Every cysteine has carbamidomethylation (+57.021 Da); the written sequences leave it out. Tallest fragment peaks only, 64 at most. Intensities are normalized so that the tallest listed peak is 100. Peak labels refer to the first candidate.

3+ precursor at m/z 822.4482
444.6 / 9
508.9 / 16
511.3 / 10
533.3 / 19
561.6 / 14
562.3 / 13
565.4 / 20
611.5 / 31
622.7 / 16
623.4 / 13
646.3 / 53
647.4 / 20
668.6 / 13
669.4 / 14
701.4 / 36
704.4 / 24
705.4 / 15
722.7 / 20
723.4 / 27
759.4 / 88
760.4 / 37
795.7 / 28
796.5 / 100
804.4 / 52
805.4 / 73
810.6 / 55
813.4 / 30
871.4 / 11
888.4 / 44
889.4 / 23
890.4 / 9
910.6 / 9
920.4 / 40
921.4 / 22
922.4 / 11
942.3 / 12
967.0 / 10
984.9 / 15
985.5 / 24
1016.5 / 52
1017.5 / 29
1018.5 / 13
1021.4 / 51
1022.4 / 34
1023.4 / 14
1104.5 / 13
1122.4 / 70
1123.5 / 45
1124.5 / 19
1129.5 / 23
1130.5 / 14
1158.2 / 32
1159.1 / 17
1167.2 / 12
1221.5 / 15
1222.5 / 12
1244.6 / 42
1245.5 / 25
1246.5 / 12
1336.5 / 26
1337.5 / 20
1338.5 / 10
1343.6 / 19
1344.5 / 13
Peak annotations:
b7^2+: 444.6
b8^2+: 508.9
y8^2+: 511.3
b4: 533.3
b9^2+: 565.4
y10^2+: 611.5
b10^2+: 622.7
b5: 646.3
b5 M+1: 647.4
y11^2+: 668.6
y5: 704.4
b12^2+: 722.7
b6: 759.4
b6 M+1: 760.4
b7-NH3: 871.4
b7: 888.4
b7 M+1: 889.4
y15^2+: 910.6
y7: 920.4
y7 M+1: 921.4
y16^2+: 967.0
b8: 1016.5
b8 M+1: 1017.5
y8: 1021.4
y8 M+1: 1022.4
y9: 1122.4
y9 M+1: 1123.5
b9: 1129.5
b9 M+1: 1130.5
b19^2+: 1158.2
y10: 1221.5
y10 M+1: 1222.5
b10: 1244.6
b10 M+1: 1245.5
y11: 1336.5
y11 M+1: 1337.5
b11: 1343.6
b11 M+1: 1344.5
Top candidate: R[Label:13C(6)]IQEIIEQLDVTTSEYEK[Label:2H(4)]EK[Label:2H(4)] (99%)
Modifications: a heavy SILAC label on R1, a SILAC label on K18 and a SILAC label on K20 | Chemical formula: C100[13C]6H167[2H]8N27O39 | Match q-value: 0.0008 | Source protein: 60 kDa heat shock protein, mitochondrial (HSPD1, P10809) | Residues: 370-389 | Organism: Homo sapiens

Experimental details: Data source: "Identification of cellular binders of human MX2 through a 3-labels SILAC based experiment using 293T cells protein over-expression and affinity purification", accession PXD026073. Material from Homo sapiens was analysed. Enzyme: trypsin. Acquired on LTQ Orbitrap Velos. The fragment scans are low resolution (about ±0.5 m/z).